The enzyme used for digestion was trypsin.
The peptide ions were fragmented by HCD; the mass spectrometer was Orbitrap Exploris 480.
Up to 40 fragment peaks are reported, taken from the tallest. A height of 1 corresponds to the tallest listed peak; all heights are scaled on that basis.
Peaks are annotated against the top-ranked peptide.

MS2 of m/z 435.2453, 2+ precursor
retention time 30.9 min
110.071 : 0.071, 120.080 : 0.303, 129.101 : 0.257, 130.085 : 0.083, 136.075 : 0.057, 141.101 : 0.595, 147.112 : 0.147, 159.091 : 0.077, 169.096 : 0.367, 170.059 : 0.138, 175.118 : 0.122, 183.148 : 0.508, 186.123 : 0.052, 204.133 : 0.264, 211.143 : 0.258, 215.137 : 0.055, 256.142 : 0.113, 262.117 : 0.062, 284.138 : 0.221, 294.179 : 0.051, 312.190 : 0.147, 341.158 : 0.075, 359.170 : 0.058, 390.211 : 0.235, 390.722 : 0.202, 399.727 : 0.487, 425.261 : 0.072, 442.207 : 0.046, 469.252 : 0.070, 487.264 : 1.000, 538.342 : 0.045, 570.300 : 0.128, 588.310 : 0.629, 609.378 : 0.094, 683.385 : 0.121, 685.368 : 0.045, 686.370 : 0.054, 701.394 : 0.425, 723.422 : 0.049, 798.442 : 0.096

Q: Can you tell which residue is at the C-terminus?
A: Lysine, written K.

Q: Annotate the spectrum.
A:
  129.101 y1-H2O
  130.085 y1-NH3
  141.101 a2
  147.112 y1
  159.091 W immonium
  169.096 b2
  183.148 int PL-CO
  186.123 y2-H2O
  204.133 y2
  211.143 int PL
  215.137 int LT
  256.142 int PW-CO
  284.138 int PW
  294.179 int PLT-H2O
  312.190 int PLT
  341.158 int PWG
  390.211 y3
  390.722 y7-H2O++
  399.727 y7++
  442.207 int TPWG
  469.252 y4-H2O
  487.264 y4
  570.300 y5-H2O
  588.310 y5
  683.385 y6-H2O
  701.394 y6
  798.442 y7

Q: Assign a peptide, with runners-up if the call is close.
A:
1. APLTPWGK, high, 99%

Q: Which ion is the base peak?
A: Peak at m/z 487.264, assigned y4: the last 4 residues (PWGK), charge 1+.

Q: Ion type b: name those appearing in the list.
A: b2.

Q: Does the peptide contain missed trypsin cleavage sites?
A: The peptide contains none.

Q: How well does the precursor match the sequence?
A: Referenced to the computed m/z of 435.2476, the error is -5.3 ppm.